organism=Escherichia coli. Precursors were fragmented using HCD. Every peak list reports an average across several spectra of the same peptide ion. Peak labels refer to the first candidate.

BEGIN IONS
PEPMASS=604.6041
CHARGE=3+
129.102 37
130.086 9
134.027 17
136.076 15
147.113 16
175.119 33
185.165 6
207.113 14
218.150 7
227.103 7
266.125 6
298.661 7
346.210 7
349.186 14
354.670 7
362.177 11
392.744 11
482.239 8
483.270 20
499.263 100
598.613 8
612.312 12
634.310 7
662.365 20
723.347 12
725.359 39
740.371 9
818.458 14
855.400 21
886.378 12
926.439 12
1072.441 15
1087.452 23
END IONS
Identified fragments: 147.113 = y1 +K, 218.150 = y2 +A, 346.210 = y3 +Q, 483.270 = y4 +H, 612.312 = y5 +E, 740.371 = y6 +Q, 855.400 = y7 +D, 926.439 = y8 +A, 886.378 = b7, 1072.441 = b9 +AD, 129.102 = y1-H2O, 130.086 = y1-NH3, 723.347 = y6-NH3, 362.177 = y6-NH3²⁺, 482.239 = b4-H2O, 354.670 = b6-H2O²⁺
Suggested sequence: LRDN[Deamidated]PEC[Carbamidomethyl]ADQEHQAK
Estimated confidence: very high
Modified residues: deamidation on N4 and carbamidomethylation on C7 | Elemental formula: C72H114N24O29S | Theoretical neutral mass: 1810.7904 Da | Matched intensity: 38% | Cleavages seen: 8 of 14 | Taxon: Escherichia coli | Order not fixed by the main ion series: L1-C7